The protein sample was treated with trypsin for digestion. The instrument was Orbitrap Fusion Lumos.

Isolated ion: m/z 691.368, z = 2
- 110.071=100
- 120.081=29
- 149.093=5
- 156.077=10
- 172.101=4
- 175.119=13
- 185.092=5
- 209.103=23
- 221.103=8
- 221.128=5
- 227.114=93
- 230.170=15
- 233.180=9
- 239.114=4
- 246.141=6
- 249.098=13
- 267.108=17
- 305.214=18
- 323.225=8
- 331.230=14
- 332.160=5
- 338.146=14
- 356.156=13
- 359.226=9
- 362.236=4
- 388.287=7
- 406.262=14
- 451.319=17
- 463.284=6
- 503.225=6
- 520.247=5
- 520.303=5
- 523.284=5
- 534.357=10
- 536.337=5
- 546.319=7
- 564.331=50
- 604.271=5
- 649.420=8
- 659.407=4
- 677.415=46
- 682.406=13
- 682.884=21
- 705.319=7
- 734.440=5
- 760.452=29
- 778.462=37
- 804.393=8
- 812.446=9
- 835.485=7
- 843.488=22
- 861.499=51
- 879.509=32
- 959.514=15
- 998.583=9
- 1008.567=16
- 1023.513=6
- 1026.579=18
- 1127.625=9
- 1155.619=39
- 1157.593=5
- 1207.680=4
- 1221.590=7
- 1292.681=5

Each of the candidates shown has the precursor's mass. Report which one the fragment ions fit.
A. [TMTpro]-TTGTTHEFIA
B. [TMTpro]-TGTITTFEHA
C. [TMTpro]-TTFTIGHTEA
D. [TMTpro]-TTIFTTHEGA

B.

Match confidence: firm, 99%
Ion assignments: 110.071: imm H, 120.081: imm F, 209.103: y2-H2O, 227.114: y2, 239.114: EH-CO internal, 249.098: EH-H2O internal, 267.108: EH internal, 305.214: cleaved tag, 338.146: y3-H2O, 356.156: y3, 406.262: b1, 463.284: b2, 503.225: y4, 536.337: a3, 546.319: b3-H2O, 564.331: b3, 604.271: y5, 649.420: a4, 659.407: b4-H2O, 677.415: b4, 705.319: y6, 760.452: b5-H2O, 778.462: b5, 861.499: b6-H2O, 879.509: b6, 998.583: a7, 1008.567: b7-H2O, 1026.579: b7, 1127.625: a8, 1155.619: b8, 1292.681: b9